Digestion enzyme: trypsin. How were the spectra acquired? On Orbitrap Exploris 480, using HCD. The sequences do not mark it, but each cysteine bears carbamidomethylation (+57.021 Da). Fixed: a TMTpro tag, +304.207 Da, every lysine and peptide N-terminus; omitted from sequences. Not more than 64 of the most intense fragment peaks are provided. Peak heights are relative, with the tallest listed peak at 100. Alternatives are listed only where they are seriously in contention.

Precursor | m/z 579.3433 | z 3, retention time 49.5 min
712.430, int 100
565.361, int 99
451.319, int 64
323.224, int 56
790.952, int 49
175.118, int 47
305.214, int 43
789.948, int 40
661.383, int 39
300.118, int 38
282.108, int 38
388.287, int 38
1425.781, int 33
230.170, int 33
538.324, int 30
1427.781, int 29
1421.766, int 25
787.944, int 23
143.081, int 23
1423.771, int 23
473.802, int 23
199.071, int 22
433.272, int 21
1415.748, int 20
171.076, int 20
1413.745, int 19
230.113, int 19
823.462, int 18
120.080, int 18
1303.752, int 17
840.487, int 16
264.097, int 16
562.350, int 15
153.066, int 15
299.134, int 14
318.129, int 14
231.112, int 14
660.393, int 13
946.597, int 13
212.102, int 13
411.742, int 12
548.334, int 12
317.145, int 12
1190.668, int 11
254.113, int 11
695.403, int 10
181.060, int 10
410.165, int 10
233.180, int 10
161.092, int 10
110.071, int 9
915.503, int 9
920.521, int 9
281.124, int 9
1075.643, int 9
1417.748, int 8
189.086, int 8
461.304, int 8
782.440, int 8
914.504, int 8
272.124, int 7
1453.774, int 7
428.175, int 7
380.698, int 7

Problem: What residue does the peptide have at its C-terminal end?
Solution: Arginine (R).

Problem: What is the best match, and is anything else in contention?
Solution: QLDEPKLER, 0.99

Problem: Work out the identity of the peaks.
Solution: 175.118 y1 | 305.214 intact tag | 433.272 b1 | 473.802 y5(2+) | 538.324 y6(2+) | 660.393 b6(2+) | 661.383 b3 | 946.597 y5 | 1075.643 y6 | 1190.668 y7 | 1303.752 y8

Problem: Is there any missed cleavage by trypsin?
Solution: 1 (after K6).